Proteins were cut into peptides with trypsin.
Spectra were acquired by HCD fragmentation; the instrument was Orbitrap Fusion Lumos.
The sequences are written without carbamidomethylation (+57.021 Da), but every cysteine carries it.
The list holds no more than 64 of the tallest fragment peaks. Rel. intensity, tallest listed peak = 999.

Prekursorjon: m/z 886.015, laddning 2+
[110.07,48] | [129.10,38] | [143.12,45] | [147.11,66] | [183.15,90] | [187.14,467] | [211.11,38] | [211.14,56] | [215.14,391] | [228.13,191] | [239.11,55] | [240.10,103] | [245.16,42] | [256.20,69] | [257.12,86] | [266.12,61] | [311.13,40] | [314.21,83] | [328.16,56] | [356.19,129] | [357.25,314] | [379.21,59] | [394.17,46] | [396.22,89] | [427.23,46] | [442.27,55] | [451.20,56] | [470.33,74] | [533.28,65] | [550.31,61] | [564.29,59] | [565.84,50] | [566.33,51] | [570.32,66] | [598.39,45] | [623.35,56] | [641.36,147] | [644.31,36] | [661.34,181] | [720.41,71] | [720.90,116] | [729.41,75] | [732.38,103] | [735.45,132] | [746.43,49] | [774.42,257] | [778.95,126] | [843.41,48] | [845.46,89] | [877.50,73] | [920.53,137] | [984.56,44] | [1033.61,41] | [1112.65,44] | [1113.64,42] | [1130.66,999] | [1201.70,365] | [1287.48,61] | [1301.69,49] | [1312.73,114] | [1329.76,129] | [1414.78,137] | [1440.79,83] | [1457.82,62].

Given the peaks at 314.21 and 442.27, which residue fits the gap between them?
The gap amounts to 128.06; the matching residue is glutamine (Q) at residue mass 128.06.

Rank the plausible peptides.
TIVQQAPLGQHQLPIK
Conf.: confident

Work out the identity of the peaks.
147.11: y1
357.25: y3
470.33: y4
598.39: y5
735.45: y6
920.53: y8
1033.61: y9
1130.66: y10
565.84: y10++
1201.70: y11
1329.76: y12
1457.82: y13
729.41: y13++
778.95: y14++
215.14: b2
314.21: b3
442.27: b4
570.32: b5
641.36: b6
1301.69: b12
1414.78: b13
129.10: y1-H2O
1113.64: y10-NH3
1312.73: y12-NH3
1440.79: y13-NH3
720.90: y13-NH3++
623.35: b6-H2O
720.41: b7-H2O
187.14: a2
877.50: prec-NH3++
183.15: int. PL-CO
211.14: int. PL
228.13: int. VQ
257.12: int. QQ
266.12: int. QH
328.16: int. QQA
356.19: int. VQQ
379.21: int. HQL
396.22: int. PLGQ
427.23: int. VQQA
451.20: int. GQHQ
533.28: int. PLGQH
661.34: int. PLGQHQ
110.07: imm. H

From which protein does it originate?
Forkhead box protein K2 (FOXK2, Q01167), residues 558 to 573.

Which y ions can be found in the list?
y1, y3, y4, y5, y6, y8, y9, y10, y11, y12, y13 and y14.

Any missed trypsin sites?
Zero.